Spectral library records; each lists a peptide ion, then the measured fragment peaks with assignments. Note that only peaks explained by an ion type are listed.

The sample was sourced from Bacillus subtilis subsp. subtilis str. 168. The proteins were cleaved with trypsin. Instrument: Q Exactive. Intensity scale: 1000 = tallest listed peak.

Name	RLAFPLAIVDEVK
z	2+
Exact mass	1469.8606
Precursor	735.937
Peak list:
(102.056 : 200) imm(E)
(120.081 : 297) imm(F)
(129.103 : 740) y1-H2O
(130.086 : 517) y1-NH3
(147.113 : 1000) y1
(183.150 : 242) internal-PL-CO
(211.144 : 256) internal-PL
(245.077 : 161) internal-DE
(246.181 : 452) y2
(357.215 : 180) y3-H2O
(385.241 : 182) b7^2
(490.254 : 135) y4
(769.475 : 560) b7
(882.553 : 287) b8
(981.619 : 138) b9
(1096.659 : 551) b10
(1225.695 : 863) b11
//
Conf.: 99%

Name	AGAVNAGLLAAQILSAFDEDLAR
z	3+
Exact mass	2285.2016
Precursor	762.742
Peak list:
(101.072 : 172) a2
(120.081 : 216) imm(F)
(175.120 : 290) y1
(200.103 : 554) b3
(246.156 : 97) y2
(359.241 : 249) y3
(603.312 : 281) y5
(718.344 : 192) y6
(838.483 : 232) b10
(865.406 : 580) y7
(936.435 : 565) y8
(1023.475 : 1000) y9
(1037.573 : 198) b12
(1136.553 : 561) y10
//
Conf.: 99%

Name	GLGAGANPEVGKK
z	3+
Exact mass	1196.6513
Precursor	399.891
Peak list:
(129.103 : 162) y1-H2O
(130.087 : 53) y1-NH3
(143.119 : 1000) a2
(147.114 : 117) y1
(171.114 : 220) b2
(186.088 : 148) internal-GAG
(243.110 : 40) internal-GAN
(329.201 : 55) y6^2
(332.230 : 64) y3
(386.222 : 64) y7^2
(431.302 : 103) y4
(511.288 : 43) internal-PEVGK
(657.396 : 289) y6
(771.439 : 66) y7
(899.504 : 57) y9
//
Conf.: 99%